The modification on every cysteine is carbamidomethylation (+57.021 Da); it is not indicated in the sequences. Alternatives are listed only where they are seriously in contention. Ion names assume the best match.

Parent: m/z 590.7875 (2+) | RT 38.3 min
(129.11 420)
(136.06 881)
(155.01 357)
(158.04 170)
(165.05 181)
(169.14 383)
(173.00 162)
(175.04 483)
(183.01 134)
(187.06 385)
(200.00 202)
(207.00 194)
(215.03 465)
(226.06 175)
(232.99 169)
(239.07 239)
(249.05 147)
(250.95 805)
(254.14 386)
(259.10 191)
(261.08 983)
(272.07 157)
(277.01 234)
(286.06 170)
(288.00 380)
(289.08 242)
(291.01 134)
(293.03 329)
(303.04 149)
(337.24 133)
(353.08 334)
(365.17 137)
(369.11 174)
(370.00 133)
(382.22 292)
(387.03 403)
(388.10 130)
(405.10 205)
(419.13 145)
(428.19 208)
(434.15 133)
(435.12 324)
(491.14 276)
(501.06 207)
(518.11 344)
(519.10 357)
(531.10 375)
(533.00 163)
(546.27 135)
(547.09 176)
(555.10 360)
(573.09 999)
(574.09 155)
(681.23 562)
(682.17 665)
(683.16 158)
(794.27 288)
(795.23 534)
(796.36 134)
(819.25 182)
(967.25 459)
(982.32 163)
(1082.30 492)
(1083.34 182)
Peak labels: 175.04 y1; 518.11 y4; 681.23 y5; 794.27 y6; 215.03 b2; 272.07 b3; 387.03 b4; 158.04 y1-NH3; 259.10 y2-NH3; 369.11 b4-H2O; 187.06 a2; 136.06 imm. Y; 388.10 b4 isotope
What it could be:
  VDGDIYNQTR	99%
Modifications: none | Theoretical neutral mass: 1179.5520 Da | Intensity explained: 24% | Backbone bonds with an ion: 6 of 9 | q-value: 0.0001 | From protein: Uncharacterized protein ORF77 (ORF77, F1D199) | Precursor neutral mass: 1179.560 Da

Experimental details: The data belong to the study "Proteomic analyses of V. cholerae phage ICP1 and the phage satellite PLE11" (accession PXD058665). Organisms in this study: Vibrio cholerae O1 biovar El Tor str. N16961 and Vibrio phage ICP1_2006_E. Sample details: strain: ICP1_2006_Dha_E deltaCRISPR deltacas2-3; material: purified ICP1 virions; genotype: PLE-negative host; treatment: infection with ICP1_2006_Dha_E deltaCRISPR deltacas2-3 at MOI 2.5. Digestion was done with trypsin. MS instrument: Orbitrap Fusion Lumos | fragmentation: HCD. Expect fragment mass errors of up to 0.5 m/z.